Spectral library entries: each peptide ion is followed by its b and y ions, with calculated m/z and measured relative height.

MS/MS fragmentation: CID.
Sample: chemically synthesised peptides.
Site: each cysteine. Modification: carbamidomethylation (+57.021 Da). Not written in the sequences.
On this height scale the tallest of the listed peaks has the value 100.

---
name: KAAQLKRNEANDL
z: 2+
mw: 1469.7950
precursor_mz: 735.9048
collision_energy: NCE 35
mass: [480.249,512.319,520.304,555.823,600.820,612.844,636.339,640.414,670.357,671.857,796.515,831.396,910.558,959.490,1039.601,1072.575,1200.633,1342.707]
height: [2,3,2,12,2,20,5,4,100,28,1,8,3,7,6,4,2,2]
assignment: ["y8^2","b5","b9^2","b10^2","y10^2","b11^2","y11^2","b6","b12^2","y12^2","b7","y7","b8","y8","b9","y9","y10","y12"]

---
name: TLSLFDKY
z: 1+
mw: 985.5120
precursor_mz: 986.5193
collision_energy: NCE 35
mass: [302.171,310.176,415.255,425.203,562.324,572.271,677.350,685.356,772.388,805.445,885.472]
height: [9,20,12,31,28,56,81,37,100,57,4]
assignment: ["b3","y2","b4","y3","b5","y4","b6","y5","y6","b7","y7"]

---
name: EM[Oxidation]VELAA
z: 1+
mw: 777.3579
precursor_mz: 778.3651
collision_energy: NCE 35
mass: [277.085,376.154,403.219,502.287,505.196,618.280,689.317]
height: [2,4,1,4,8,44,100]
assignment: ["b2","b3","y4","y5","b4","b5","b6"]

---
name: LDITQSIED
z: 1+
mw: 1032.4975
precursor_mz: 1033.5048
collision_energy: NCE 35
mass: [443.250,463.203,571.309,591.262,658.341,692.310,771.425,805.394,900.467,920.421]
height: [8,2,27,14,26,19,100,7,77,9]
assignment: ["b4","y4","b5","y5","b6","y6","b7","y7","b8","y8"]

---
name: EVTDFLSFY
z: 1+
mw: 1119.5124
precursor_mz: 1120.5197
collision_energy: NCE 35
mass: [445.193,529.266,592.261,676.334,705.345,791.361,792.377,892.409,939.446]
height: [10,3,14,4,37,3,32,6,100]
assignment: ["b4","y4","b5","y5","b6","y6","b7","y7","b8"]

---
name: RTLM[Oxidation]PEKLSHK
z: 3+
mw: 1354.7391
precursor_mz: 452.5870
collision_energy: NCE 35
mass: [129.582,147.113,259.641,371.204,419.743,484.288,518.276,605.324,612.383,615.328,744.371,838.478]
height: [6,6,12,25,25,19,31,100,6,50,6,6]
assignment: ["b2^2","y1","b4^2","y3","y7^2","y4","b4","b10^2","y5","b5","b6","y7"]

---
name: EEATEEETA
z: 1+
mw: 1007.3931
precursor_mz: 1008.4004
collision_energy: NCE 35
mass: [330.130,431.177,449.188,560.220,578.230,679.278,689.262,750.315,818.305,919.353]
height: [1,7,2,15,4,6,27,14,86,100]
assignment: ["b3","b4","y4","b5","y5","y6","b6","y7","b7","b8"]

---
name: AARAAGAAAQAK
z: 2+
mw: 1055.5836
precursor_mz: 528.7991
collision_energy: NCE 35
mass: [218.150,285.161,320.680,346.208,356.198,370.220,417.246,420.228,441.257,455.746,457.762,488.283,493.281,498.278,559.320,569.315,616.341,640.353,687.378,711.390,758.416,839.448,910.485,914.517]
height: [17,1,6,3,14,9,9,21,9,13,10,6,28,2,3,9,7,38,13,35,1,100,36,2]
assignment: ["y2","b7^2","b8^2","y3","b9^2","b4","y4","b10^2","b5","b11^2","y10^2","y5","y11^2","b6","y6","b7","y7","b8","y8","b9","y9","b10","b11","y10"]

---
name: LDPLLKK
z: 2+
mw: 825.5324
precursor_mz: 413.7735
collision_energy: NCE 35
mass: [147.113,229.118,299.718,357.231,388.292,501.376,552.339,598.429,713.456]
height: [2,38,67,3,3,2,4,100,3]
assignment: ["y1","b2","y5^2","y6^2","y3","y4","b5","y5","y6"]